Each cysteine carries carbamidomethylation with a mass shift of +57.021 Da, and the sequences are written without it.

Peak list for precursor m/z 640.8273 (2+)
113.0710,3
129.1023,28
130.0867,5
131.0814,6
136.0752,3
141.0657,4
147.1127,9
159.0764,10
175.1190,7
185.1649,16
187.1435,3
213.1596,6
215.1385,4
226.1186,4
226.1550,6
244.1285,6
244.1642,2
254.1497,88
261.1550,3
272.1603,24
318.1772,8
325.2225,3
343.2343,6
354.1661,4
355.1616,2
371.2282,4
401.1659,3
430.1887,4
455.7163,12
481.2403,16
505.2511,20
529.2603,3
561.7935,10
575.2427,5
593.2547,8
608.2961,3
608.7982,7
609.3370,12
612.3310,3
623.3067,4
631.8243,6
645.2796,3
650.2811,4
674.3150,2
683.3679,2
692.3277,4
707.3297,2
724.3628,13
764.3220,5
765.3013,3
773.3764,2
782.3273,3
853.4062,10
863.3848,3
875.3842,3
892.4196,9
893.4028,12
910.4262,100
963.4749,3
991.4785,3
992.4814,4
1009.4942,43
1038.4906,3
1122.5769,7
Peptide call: GTLVGEDKYGNK
Confidence: almost certain, 99%
Modifications: none
Chemical formula: C55H89N15O20
Monoisotopic mass: 1279.6408 Da
Protein match: NADH dehydrogenase [ubiquinone] 1 alpha subcomplex subunit 12 (Ndufa12, Q7TMF3)
Protein positions: 36-47
Taxon: Mus musculus
Observed mass: 1279.640 Da
Residues whose order the peaks leave open: G1-T2
Fragment matches: 129.1023 -> y1-H2O, 130.0867 -> y1-NH3, 131.0814 -> a2, 136.0752 -> immonium Y, 141.0657 -> b2-H2O, 147.1127 -> y1, 159.0764 -> b2, 185.1649 -> internal LV-CO, 187.1435 -> internal TL-CO, 213.1596 -> internal LV, 215.1385 -> internal TL, 244.1285 -> y2-NH3, 244.1642 -> a3, 254.1497 -> b3-H2O, 261.1550 -> y2, 272.1603 -> b3, 318.1772 -> y3, 343.2343 -> a4, 371.2282 -> b4, 401.1659 -> internal VGED, 455.7163 -> y8 2+, 481.2403 -> y4, 505.2511 -> y9 2+, 561.7935 -> y10 2+, 609.3370 -> y5, 631.8243 -> p-H2O 2+, 707.3297 -> y6-NH3, 724.3628 -> y6, 853.4062 -> y7, 892.4196 -> y8-H2O, 893.4028 -> y8-NH3, 910.4262 -> y8, 963.4749 -> b9, 991.4785 -> y9-H2O, 1009.4942 -> y9, 1122.5769 -> y10

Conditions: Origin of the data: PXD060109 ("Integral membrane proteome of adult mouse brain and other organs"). The biological material was derived from Mus musculus. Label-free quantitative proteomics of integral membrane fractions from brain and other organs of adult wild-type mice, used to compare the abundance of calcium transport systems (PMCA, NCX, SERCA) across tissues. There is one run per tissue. Experimental condition: genotype: wild type; material: heart; extract: integral membrane fraction (carbonate-extracted); time: adult. The digestion used trypsin.